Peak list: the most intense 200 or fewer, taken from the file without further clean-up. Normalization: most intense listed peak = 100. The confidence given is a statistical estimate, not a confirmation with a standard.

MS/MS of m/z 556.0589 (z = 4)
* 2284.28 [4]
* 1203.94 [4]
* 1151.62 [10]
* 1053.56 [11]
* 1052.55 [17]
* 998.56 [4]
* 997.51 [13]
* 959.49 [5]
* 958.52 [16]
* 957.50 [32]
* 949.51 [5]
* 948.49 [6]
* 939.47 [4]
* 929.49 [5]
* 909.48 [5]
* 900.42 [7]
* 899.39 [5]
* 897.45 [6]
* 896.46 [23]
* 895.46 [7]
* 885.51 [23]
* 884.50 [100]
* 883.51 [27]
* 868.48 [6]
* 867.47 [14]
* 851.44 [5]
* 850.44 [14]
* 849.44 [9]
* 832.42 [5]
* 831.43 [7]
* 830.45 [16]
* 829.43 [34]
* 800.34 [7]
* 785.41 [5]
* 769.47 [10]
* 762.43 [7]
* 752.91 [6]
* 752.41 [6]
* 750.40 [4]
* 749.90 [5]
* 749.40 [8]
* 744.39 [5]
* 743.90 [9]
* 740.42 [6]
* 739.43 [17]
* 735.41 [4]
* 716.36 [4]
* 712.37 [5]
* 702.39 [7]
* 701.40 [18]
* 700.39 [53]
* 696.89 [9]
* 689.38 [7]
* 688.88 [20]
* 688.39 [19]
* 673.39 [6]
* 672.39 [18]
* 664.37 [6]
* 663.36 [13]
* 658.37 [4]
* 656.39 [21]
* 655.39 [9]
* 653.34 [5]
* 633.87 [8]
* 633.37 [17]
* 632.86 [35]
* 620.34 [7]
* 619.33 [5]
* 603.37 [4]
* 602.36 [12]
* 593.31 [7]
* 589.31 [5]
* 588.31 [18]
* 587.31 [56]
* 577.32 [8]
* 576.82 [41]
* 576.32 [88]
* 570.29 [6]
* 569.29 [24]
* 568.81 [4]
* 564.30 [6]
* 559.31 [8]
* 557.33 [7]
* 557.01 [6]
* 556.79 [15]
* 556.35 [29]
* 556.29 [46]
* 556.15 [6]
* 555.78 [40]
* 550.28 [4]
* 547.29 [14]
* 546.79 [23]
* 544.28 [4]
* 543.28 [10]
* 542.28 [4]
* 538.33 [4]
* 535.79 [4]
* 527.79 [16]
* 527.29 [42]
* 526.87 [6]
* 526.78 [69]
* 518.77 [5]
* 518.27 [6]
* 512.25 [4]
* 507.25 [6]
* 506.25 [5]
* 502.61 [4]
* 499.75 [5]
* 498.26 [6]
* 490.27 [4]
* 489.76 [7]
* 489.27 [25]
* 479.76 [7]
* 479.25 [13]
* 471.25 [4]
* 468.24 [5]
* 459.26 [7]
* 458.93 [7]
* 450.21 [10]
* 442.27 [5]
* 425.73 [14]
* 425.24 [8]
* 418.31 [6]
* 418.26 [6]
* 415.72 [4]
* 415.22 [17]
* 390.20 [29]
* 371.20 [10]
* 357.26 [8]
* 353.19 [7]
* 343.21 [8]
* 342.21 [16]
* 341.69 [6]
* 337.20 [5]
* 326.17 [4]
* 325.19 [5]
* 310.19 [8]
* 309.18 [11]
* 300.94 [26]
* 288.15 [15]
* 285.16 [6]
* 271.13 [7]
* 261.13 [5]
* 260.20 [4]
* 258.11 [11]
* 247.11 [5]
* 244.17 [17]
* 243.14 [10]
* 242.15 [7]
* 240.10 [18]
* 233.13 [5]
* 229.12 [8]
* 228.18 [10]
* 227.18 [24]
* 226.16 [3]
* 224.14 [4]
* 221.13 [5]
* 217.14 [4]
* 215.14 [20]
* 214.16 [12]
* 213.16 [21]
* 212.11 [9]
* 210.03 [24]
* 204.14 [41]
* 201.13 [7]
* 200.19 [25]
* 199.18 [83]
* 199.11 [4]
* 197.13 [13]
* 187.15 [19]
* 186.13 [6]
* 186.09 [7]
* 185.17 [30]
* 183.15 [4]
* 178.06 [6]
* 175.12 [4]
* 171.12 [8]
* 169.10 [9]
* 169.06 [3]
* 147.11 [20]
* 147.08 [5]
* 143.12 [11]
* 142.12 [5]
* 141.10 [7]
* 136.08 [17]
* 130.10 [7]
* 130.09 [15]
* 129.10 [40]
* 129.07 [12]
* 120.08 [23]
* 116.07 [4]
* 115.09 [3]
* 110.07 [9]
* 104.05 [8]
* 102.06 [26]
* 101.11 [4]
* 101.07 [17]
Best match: MRPTTIEQIVGQQHLVGEGK
Certainty: 99%
Chemical formula: C95H161N29O30S
Calculated monoisotopic mass: 2220.1685 Da
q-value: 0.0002
Source protein: Replication-associated recombination protein A (CKN69_11490, A0A7Z8CZF9)
Species: Carnobacterium divergens
Precursor neutral mass: 2220.206 Da
Order not fixed by the main ion series: M1-R2, P3-T5, G11-Q12, G17-E18
Marked peaks:
ion	m/z
y11++	576.32
y10++	526.78
b5	587.31
b6	700.39
y10++ isotope	527.29
y2	204.14
y11++ isotope	576.82
y1-H2O	129.10
y12++	632.86
b7	829.43
b8	957.50
y4	390.20
E immonium	102.06
y5	489.27
b5-H2O	569.29
y1	147.11
y13-NH3++	688.39
a6	672.39
b5 isotope	588.31
b7++	415.22
y7	739.43
y10	1052.55
Q immonium	101.07
y12++ isotope	633.37
y10++ 2nd isotope	527.79
y18-H2O++	958.52
b2	288.15
y1-NH3	130.09
y8	867.47
y8-NH3++	425.73
y8-NH3	850.44
b8++	479.25
y6	602.36
y10 isotope	1053.56
IEQ internal	371.20
y11	1151.62
y13++	696.89
H immonium	110.07
a5	559.31
y12++ 2nd isotope	633.87
M immonium	104.05
y11++ 2nd isotope	577.32
y8-H2O++	425.24
b8++ isotope	479.76
y9-NH3++	489.76
IEQ-H2O internal	353.19
b2-NH3	271.13
y14-H2O++	752.41
y14-H2O++ isotope	752.91
VGQ internal	285.16
b5-H2O isotope	570.29
b6-H2O++	341.69
y8 isotope	868.48
y7 isotope	740.42
y2-H2O	186.13
y10-NH3++	518.27
b5 2nd isotope	589.31
b4-H2O	468.24
y10-NH3++ isotope	518.77
b8-H2O	939.47
b7++ isotope	415.72
b9++	535.79
y5 isotope	490.27
y5-H2O	471.25
K immonium	101.11

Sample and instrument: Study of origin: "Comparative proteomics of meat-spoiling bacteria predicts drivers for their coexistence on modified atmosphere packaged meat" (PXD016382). Experimental condition: material: bacterial cells; medium: meat simulation medium; time: exponential growth phase. Cleavage enzyme: trypsin. Mass spectrometer: Q Exactive HF-X. Fragmentation method: HCD.